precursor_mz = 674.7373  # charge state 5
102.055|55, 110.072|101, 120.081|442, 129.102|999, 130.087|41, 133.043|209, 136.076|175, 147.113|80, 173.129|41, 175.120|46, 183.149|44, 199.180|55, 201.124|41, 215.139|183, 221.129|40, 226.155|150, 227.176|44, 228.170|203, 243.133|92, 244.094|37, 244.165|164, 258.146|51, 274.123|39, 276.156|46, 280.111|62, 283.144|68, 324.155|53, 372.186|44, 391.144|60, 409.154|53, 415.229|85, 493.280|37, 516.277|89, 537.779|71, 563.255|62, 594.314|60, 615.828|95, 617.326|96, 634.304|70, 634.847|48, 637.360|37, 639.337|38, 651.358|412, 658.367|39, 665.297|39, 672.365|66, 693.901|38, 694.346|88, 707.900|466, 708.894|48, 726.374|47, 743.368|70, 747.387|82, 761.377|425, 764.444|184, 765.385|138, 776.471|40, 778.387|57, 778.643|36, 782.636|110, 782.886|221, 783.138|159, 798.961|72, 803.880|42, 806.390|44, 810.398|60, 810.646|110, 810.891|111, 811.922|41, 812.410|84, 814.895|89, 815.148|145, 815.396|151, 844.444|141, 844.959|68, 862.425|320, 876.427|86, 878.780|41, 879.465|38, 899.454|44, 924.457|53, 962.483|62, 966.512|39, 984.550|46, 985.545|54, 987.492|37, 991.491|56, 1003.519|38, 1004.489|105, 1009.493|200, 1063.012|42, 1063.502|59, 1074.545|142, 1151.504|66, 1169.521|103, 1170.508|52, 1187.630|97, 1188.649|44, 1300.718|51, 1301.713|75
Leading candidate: LEDQLHDLTELHQHETANLKQELASAEEK
Certainty: strong, 90%
Runners-up: none found
Chemical formula: C143H229N41O53
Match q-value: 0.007
Source protein: Transmembrane and coiled-coil domain protein 3 (Tmcc3, Q8R310)
Protein positions: 336-364
Neutral mass: 3368.650 Da
Fragment matches: 102.055 [immonium E], 110.072 [immonium H], 129.102 [y1-H2O], 130.087 [y1-NH3], 147.113 [y1], 215.139 [a2], 243.133 [b2], 258.146 [y2-H2O], 276.156 [y2], 634.304 [y6], 747.387 [y7], 876.427 [y8], 878.780 [y23(3+)], 899.454 [y16(2+)], 924.457 [y24(3+)], 1004.489 [y9], 1063.012 [b18(2+)]

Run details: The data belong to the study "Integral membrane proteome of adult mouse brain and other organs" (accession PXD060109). Organism of origin: Mus musculus. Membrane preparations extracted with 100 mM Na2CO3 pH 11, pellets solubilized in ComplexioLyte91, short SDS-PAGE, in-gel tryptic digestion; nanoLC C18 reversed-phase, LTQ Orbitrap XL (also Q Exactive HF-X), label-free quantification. Sample details: genotype: wild type; material: lung; extract: integral membrane fraction (carbonate-extracted); time: adult. Protein cleavage by trypsin.